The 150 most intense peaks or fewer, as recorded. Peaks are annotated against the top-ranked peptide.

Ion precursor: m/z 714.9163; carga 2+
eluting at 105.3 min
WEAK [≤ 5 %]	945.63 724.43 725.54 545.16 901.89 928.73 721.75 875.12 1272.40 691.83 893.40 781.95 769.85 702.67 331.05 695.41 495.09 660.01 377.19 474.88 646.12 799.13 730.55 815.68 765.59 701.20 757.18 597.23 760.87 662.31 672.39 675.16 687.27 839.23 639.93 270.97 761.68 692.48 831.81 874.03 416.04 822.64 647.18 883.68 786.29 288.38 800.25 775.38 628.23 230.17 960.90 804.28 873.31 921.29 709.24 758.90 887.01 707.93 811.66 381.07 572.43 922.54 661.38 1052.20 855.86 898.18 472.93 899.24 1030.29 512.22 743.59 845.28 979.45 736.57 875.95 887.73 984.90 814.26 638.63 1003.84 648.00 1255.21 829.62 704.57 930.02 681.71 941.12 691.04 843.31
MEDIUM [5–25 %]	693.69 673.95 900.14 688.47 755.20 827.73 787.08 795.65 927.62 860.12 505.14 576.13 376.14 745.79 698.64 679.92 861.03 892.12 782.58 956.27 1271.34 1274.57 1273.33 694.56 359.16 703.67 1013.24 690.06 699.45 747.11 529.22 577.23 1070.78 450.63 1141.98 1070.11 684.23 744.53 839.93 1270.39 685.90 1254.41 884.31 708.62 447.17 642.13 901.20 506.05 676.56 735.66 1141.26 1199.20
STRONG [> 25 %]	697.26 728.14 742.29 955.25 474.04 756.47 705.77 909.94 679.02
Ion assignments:
  955.25 y8
  474.04 b2
  705.77 parent-H2O++
  673.95 b4
  900.14 b6
  755.20 y6
  787.08 b5
  956.27 y8 isotope
  359.16 b1
  1013.24 b7
  1254.41 b9
  884.31 y7
  642.13 y5
  901.20 b6 isotope
  1141.26 b8
  474.88 b2 isotope
  646.12 a4
  416.04 y3
Call: (tmt)-EDAELLLQIR (prob. 99%)
Chemical formula: C60[13C]4H110N15[15N]O20
Error: -0.4 ppm
Backbone bonds with an ion: 9 of 9
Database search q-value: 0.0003
Organism: Mus musculus
Precursor neutral mass: 1427.818 Da

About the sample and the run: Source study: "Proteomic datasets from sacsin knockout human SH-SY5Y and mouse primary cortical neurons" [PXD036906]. The origin of the sample is Mus musculus. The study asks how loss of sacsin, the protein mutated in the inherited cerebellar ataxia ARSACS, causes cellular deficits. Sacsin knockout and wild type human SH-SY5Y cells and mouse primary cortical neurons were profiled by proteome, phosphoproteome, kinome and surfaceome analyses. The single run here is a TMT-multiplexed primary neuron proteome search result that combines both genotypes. Cleavage enzyme: trypsin. Acquired with CID fragmentation. Low-resolution MS/MS; allow 0.5 m/z on fragment masses.